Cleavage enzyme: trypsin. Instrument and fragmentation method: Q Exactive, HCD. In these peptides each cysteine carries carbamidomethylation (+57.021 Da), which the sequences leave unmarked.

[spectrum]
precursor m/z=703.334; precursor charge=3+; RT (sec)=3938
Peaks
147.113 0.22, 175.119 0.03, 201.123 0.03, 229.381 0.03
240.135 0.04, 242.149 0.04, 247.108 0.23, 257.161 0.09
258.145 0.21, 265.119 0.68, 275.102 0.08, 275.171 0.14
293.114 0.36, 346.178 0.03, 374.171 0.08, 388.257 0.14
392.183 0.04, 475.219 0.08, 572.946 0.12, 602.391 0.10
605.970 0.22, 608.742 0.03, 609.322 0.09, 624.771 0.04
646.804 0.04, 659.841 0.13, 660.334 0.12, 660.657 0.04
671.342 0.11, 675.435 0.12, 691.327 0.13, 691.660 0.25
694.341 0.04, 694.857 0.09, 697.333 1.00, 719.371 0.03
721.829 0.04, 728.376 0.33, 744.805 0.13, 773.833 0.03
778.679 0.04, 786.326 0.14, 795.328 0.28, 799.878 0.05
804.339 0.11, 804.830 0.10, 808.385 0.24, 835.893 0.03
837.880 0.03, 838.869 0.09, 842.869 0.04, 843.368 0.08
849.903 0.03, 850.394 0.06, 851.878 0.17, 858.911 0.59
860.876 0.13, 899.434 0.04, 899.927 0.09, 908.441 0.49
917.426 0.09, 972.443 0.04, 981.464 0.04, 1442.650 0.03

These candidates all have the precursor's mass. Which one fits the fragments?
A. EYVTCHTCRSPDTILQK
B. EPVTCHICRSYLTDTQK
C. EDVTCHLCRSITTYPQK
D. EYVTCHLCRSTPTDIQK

Candidate A: EYVTCHTCRSPDTILQK.

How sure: 99%
Ions assigned:
| m/z | ion |
|---|---|
| 147.113 | y1 +K |
| 275.171 | y2 +Q |
| 388.257 | y3 +L |
| 602.391 | y5 +TI |
| 609.322 | y10++ |
| 659.841 | y11++ +T |
| 728.376 | y12++ +H |
| 808.385 | y13++ +C |
| 858.911 | y14++ +T |
| 572.946 | y14+++ |
| 908.441 | y15++ +V |
| 605.970 | y15+++ |
| 293.114 | b2 +EY |
| 392.183 | b3 +V |
| 804.339 | b13++ |
| 860.876 | b14++ +I |
| 917.426 | b15++ +L |
| 981.464 | b16++ +Q |
| 257.161 | y2-H2O |
| 258.145 | y2-NH3 |
| 719.371 | y12-H2O++ |
| 799.878 | y13-NH3++ |
| 849.903 | y14-H2O++ |
| 850.394 | y14-NH3++ |
| 899.434 | y15-H2O++ |
| 899.927 | y15-NH3++ |
| 275.102 | b2-H2O |
| 374.171 | b3-H2O |
| 475.219 | b4-H2O |
| 744.805 | b12-H2O++ |
| 795.328 | b13-H2O++ |
| 851.878 | b14-H2O++ |
| 972.443 | b16-H2O++ |
| 265.119 | a2 |
| 697.333 | parent-H2O+++ |
| 201.123 | internal-VT |
| 242.149 | internal-LQ |